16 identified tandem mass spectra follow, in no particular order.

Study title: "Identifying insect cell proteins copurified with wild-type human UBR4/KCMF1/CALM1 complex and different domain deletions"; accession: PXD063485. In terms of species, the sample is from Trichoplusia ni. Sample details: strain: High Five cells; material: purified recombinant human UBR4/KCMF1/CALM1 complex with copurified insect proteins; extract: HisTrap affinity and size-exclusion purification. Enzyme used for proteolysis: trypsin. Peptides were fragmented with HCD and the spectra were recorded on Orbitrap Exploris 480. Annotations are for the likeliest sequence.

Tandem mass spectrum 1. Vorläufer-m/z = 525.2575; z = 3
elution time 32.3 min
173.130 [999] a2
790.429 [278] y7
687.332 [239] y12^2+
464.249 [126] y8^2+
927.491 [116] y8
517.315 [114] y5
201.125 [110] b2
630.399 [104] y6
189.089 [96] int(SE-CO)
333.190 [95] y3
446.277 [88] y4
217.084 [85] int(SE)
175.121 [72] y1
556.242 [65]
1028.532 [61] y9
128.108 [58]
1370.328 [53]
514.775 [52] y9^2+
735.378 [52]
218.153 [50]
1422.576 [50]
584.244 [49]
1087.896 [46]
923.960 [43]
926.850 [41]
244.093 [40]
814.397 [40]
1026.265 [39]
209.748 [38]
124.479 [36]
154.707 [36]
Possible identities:
* SISEETHC[Carbamidomethyl]IALGTR	firm

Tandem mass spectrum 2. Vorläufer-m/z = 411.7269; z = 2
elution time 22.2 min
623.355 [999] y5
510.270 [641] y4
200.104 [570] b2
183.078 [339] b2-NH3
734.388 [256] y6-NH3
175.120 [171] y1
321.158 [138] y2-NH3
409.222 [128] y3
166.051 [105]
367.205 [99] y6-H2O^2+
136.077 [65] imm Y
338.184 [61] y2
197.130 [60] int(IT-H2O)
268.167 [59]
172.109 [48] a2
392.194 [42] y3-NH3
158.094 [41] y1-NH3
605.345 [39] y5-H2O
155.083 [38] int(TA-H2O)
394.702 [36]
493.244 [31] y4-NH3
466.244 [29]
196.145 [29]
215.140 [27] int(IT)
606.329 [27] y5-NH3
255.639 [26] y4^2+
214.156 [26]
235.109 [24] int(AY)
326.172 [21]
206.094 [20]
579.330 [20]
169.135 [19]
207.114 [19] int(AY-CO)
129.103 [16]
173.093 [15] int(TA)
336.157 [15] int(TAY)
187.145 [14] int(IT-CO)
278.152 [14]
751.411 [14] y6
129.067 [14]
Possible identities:
* AQITAYR	firm

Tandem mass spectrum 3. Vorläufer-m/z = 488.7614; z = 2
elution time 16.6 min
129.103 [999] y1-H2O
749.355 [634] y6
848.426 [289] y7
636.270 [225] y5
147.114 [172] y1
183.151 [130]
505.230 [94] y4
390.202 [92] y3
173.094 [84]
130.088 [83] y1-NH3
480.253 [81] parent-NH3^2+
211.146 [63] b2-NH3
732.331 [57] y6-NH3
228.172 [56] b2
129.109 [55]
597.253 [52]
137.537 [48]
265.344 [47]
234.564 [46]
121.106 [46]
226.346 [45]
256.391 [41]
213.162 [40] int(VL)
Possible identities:
* KVLMDNEK	firm

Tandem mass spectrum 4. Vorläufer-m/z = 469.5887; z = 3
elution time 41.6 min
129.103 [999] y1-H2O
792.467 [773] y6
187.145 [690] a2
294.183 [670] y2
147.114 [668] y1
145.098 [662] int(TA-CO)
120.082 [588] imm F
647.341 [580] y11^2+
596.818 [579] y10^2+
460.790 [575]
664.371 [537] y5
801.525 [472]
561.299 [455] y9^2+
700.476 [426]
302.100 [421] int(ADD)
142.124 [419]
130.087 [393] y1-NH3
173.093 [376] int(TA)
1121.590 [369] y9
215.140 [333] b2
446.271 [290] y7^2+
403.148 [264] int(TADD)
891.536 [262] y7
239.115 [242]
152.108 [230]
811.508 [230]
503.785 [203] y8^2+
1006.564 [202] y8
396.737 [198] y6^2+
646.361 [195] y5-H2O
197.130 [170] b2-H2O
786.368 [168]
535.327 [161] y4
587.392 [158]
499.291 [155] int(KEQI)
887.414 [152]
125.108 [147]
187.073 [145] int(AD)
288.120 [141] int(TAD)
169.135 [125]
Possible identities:
* LTADDVKEQIFK	firm

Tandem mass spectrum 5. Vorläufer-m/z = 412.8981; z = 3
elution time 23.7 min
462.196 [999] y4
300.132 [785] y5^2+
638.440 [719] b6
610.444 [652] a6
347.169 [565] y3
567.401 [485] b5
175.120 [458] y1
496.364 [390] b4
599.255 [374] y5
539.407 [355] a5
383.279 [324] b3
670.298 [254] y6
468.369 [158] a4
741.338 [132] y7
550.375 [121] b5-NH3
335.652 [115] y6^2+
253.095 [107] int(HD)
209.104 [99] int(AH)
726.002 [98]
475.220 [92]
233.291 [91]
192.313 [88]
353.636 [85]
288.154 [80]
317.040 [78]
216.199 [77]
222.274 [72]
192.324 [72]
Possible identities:
* RLLLAAHDGDR	firm

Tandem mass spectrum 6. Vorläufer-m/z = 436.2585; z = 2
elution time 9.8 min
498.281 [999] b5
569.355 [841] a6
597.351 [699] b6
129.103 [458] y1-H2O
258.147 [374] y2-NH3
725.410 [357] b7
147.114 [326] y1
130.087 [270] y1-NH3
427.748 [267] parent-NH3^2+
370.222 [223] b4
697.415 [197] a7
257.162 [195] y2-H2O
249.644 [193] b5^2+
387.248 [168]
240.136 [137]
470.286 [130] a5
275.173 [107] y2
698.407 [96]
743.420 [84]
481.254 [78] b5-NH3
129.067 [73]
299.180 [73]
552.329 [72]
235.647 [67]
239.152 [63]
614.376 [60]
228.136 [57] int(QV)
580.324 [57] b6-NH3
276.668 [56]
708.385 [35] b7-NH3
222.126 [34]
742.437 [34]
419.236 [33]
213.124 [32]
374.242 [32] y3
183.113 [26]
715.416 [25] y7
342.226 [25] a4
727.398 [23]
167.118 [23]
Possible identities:
* RAAAQVQK	firm

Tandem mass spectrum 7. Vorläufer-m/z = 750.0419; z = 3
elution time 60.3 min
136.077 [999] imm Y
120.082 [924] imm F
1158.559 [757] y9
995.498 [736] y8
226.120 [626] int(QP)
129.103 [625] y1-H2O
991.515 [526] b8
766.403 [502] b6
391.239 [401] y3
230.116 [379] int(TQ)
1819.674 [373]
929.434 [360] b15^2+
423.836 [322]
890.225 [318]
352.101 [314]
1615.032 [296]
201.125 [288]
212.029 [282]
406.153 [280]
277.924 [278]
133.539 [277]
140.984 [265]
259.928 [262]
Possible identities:
* FKFNTQPQVYNDFLDIMK	good

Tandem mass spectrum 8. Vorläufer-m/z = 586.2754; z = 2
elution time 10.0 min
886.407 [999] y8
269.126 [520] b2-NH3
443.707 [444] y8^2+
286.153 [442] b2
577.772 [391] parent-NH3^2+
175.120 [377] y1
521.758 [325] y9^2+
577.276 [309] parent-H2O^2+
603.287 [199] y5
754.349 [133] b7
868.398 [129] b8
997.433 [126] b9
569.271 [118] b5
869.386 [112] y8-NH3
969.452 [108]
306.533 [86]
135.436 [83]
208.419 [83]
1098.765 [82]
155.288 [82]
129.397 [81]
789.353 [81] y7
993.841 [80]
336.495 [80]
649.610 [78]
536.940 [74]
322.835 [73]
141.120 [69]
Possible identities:
* ERPGEGQNER	firm

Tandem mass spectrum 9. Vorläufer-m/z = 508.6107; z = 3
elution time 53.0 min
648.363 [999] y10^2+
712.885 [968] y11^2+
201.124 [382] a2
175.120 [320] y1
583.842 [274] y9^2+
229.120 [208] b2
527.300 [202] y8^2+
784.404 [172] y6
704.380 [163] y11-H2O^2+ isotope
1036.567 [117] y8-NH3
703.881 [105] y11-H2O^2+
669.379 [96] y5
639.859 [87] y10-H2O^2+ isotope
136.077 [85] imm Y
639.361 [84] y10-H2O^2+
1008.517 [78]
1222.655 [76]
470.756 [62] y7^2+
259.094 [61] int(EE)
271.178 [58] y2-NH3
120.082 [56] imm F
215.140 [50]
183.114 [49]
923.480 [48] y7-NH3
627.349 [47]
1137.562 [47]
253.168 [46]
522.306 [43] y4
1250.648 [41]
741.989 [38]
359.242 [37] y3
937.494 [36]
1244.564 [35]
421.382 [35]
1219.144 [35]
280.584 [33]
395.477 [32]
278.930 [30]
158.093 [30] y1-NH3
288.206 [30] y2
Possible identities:
* VEEILRDFYALR	firm

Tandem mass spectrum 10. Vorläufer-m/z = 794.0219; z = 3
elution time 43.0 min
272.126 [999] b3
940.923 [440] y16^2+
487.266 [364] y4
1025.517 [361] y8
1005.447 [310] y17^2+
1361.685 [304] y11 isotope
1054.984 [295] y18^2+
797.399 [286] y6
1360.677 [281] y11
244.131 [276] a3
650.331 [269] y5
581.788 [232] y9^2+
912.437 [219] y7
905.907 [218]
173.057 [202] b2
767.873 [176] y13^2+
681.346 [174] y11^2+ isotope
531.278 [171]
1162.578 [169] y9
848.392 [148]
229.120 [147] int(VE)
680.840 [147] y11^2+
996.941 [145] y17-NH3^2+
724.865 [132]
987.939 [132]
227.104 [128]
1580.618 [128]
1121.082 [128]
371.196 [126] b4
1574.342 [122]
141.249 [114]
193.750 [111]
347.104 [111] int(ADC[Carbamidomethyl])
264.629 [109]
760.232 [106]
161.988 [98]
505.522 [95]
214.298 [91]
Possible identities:
* DGVVEADC[Carbamidomethyl]SSPTHLDFYPQSR	firm

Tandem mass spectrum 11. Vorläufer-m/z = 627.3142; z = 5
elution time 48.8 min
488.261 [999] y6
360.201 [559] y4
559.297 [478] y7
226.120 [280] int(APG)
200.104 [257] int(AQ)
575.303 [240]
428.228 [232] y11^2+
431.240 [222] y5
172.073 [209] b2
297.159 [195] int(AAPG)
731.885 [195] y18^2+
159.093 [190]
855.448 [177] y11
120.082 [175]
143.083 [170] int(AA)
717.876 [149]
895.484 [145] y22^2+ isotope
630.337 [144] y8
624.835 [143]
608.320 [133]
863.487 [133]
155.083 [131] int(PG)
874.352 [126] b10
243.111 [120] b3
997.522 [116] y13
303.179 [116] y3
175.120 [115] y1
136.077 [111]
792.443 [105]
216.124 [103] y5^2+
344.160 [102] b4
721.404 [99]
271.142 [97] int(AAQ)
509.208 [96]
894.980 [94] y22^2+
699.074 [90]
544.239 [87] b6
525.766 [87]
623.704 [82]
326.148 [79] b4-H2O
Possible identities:
* GNATAEEGSGLSAAQAAALGLSHAAAPGAAAGAGGAR	good

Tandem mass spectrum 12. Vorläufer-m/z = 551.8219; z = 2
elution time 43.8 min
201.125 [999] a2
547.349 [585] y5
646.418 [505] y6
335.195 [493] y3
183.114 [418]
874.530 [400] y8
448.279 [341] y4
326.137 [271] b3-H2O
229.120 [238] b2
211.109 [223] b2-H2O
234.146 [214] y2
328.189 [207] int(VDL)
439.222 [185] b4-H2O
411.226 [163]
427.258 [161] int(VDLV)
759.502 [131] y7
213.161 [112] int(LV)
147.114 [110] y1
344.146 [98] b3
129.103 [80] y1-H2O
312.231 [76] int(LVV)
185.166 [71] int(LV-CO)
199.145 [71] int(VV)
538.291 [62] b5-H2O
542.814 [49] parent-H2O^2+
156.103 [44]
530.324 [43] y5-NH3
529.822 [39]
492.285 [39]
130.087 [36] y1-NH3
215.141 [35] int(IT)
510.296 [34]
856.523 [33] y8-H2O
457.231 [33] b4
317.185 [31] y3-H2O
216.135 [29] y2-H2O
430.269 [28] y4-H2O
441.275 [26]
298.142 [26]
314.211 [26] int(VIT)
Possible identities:
* EVDLVVITSK	firm

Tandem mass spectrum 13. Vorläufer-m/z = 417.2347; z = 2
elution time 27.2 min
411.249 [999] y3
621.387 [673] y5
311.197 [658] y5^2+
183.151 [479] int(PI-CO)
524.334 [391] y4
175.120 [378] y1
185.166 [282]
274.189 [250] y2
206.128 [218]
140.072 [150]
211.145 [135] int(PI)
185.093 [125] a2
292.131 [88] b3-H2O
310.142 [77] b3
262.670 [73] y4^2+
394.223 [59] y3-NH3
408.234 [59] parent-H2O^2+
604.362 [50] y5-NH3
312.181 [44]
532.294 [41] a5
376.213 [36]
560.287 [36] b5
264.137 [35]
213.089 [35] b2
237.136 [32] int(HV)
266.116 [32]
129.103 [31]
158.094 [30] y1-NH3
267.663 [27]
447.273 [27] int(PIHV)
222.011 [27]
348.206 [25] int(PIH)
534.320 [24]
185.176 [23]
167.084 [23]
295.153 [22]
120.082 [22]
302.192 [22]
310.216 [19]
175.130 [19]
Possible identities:
* [Gln->pyro-Glu]-QTPIHVR	firm

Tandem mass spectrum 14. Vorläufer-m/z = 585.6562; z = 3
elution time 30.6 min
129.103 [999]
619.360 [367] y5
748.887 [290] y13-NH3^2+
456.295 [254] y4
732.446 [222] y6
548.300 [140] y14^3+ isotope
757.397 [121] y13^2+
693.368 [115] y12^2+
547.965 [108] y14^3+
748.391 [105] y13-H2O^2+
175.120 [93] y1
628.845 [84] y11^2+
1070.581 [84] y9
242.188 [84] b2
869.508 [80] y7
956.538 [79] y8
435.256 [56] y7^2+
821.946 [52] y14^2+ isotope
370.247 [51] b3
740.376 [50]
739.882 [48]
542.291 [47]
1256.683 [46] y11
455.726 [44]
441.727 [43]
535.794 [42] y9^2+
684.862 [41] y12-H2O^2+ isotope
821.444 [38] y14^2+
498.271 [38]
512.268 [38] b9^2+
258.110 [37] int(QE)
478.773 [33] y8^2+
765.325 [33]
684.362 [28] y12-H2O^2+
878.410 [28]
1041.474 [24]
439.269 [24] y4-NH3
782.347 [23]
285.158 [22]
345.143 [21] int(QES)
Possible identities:
* IKQESVNSHIYPAIR	firm

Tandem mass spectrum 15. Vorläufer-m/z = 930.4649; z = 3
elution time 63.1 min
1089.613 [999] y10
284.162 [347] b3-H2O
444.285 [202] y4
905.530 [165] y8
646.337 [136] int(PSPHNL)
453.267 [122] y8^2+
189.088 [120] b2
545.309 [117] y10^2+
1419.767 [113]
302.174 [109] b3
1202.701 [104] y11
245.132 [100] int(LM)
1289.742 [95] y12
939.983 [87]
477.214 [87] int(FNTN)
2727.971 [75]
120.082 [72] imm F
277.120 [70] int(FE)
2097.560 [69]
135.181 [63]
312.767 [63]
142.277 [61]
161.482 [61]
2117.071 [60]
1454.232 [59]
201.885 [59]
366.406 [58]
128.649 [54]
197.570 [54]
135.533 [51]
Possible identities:
* STLMDSLFNTNFESIPSPHNLPTVK	good

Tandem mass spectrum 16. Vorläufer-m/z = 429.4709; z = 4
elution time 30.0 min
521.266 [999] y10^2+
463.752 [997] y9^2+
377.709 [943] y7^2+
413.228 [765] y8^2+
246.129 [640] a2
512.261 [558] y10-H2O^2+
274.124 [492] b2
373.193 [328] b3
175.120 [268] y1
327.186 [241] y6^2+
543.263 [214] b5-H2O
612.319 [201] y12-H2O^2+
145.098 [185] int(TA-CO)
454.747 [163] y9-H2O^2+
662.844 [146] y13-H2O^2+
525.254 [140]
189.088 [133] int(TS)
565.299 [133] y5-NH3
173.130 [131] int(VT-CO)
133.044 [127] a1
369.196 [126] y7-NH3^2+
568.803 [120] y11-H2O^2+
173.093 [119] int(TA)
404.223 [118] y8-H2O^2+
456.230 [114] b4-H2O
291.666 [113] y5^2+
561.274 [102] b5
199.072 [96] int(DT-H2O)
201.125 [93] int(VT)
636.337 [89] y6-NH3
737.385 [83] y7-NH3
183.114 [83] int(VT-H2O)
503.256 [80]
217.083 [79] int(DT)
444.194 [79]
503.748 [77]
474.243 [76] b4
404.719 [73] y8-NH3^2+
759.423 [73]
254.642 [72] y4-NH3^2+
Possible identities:
* C[Carbamidomethyl]LVTSLDTATAGHGRR	firm